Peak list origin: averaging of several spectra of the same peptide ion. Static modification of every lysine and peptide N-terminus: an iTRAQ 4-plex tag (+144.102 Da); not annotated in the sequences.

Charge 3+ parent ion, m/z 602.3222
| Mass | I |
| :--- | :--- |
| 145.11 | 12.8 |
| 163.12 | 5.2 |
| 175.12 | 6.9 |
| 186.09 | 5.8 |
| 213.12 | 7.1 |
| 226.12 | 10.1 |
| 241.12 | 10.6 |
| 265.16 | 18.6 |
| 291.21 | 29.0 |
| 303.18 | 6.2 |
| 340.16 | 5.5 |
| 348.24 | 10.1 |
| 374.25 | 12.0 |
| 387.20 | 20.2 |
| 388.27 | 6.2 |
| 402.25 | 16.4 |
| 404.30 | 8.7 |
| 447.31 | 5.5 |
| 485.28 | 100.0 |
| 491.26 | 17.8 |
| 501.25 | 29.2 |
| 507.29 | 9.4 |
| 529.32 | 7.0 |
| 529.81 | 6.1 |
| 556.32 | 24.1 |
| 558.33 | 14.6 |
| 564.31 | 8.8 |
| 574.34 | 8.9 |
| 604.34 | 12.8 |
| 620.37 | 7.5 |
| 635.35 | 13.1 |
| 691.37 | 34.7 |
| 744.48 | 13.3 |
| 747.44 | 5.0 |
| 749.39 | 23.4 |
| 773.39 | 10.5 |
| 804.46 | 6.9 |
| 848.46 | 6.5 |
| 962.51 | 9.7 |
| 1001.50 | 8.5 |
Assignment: RIDEDIDISLTNTR
Match confidence: high
Mods: only the fixed ones | Calculated monoisotopic mass: 1803.9448 Da | Intensity explained: 32% | Bond coverage: 7 of 13 | Stretches of unproven order: R1-D3, E4-D5, I6-D7, T11-T13
Identified fragments:
145.11	intact tag
175.12	y1
265.16	b3^2
387.20	b5^2
491.26	y4
501.25	b7^2
529.32	b3
604.34	y5
691.37	y6
773.39	b5
804.46	y7
1001.50	b7

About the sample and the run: The sample is from Plasmodium falciparum. Precursor fragmentation: HCD.